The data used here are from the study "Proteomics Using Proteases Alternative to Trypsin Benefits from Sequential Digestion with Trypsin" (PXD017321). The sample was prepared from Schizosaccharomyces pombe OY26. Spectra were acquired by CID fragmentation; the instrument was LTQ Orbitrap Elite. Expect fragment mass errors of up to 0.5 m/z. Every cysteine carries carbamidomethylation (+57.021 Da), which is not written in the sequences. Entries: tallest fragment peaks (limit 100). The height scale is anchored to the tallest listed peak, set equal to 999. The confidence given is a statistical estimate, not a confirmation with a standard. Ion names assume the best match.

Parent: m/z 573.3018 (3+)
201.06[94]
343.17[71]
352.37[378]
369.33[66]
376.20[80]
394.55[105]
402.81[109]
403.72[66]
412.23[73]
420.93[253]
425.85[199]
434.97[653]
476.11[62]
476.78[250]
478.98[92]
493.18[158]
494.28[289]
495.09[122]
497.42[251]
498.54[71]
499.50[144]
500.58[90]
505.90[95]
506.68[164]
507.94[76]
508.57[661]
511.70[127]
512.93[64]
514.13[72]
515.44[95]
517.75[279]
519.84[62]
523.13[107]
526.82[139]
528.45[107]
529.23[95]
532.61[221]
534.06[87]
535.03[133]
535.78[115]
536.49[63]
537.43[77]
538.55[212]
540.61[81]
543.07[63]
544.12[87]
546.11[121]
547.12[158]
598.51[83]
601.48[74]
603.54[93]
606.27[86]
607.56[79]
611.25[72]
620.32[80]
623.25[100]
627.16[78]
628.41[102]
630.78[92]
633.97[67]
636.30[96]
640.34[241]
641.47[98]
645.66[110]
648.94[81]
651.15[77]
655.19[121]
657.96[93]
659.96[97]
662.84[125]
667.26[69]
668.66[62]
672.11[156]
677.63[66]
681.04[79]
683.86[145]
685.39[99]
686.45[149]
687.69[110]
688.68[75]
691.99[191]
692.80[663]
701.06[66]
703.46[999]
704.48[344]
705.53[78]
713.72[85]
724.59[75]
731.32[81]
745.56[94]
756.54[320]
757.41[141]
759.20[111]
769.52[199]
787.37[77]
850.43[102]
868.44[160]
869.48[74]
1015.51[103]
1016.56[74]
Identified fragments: 201.06 (a2), 352.37 (y7++), 376.20 (b3), 425.85 (y8++ or b7-H2O++), 434.97 (b7++), 493.18 (y5), 494.28 (y9++), 508.57 (b8++), 606.27 (y6), 648.94 (b11++), 672.11 (y12++), 692.80 (b12++), 703.46 (y7), 704.48 (y7 isotope), 731.32 (b6), 745.56 (y13++), 756.54 (b13++), 850.43 (y8), 868.44 (b7), 869.48 (b7 isotope), 1015.51 (b8), 1016.56 (b8 isotope)
Candidate: DLM(+15.99)KNLHFPLASKTS
P(correct): 0.99
Calculated monoisotopic mass: 1716.8869 Da | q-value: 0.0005 | From protein: Inosine-5'-monophosphate dehydrogenase (gua1, O14344) | Residues: 231-245 | Order taken from the database: D1-L2, K4-L6, T14-S15